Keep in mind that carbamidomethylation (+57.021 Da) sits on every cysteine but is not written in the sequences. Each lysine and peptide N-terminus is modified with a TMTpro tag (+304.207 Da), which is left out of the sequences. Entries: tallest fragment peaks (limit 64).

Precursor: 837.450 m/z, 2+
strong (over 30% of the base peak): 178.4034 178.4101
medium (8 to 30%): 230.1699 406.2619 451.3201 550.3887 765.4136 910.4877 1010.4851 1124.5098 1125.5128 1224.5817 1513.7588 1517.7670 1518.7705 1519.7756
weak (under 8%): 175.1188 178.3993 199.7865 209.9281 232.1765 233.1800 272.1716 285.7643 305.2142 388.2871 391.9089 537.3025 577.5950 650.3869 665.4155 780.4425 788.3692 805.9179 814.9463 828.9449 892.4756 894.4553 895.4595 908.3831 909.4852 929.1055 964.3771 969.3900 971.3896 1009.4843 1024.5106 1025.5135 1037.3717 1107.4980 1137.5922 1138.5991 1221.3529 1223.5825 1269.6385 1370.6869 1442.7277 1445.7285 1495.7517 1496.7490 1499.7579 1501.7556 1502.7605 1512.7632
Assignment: TMLDEDDVK
Assignment confidence: 0.99
Modifications: only the fixed ones
Molecular formula: C59[13C]14H122N12[15N]4O25S
Theoretical neutral mass: 1672.8839 Da
Cleavages seen: 8 of 8
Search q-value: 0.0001
Species: Homo sapiens
Neutral mass: 1672.885 Da
Ion assignments: tag ion = 305.2142 | b1 = 406.2619 | y1 = 451.3201 | b2 = 537.3025 | y2 = 550.3887 | b3 = 650.3869 | y3 = 665.4155 | b4 = 765.4136 | y4 = 780.4425 | b5 = 894.4553 | y5 = 909.4852 | b6 = 1009.4843 | y6 = 1024.5106 | b7 = 1124.5098 | y7 = 1137.5922 | b8 = 1223.5825

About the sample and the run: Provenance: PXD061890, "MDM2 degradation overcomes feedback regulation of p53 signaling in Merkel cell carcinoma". Sample: Homo sapiens. Digestion protease: trypsin. The peptide ions were fragmented by HCD; the mass spectrometer was Orbitrap Fusion Lumos.